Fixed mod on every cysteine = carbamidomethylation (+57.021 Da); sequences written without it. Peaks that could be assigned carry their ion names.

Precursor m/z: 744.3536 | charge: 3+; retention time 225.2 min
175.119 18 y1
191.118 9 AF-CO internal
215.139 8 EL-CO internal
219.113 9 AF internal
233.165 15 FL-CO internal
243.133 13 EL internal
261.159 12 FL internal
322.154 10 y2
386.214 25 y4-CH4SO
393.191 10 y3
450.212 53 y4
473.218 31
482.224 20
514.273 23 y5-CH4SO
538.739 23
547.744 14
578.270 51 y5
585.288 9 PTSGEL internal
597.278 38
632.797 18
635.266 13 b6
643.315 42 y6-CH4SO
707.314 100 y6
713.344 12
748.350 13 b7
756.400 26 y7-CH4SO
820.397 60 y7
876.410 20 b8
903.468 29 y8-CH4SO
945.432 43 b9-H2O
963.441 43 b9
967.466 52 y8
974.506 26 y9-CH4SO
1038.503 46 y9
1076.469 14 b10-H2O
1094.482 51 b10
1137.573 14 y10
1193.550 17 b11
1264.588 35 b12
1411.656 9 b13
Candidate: YPTSGELQSMVAFLEQGAM(+15.99)R
Est. probability: 60%
Also possible: PYTSGELQSMVAFLEQGAM(+15.99)R, probability 35%

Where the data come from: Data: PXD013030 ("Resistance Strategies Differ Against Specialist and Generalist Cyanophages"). Sample details: organism: Synechococcus; treatment: cyanophage infection. The proteins underwent trypsin digestion. Data were collected with HCD fragmentation on Q Exactive.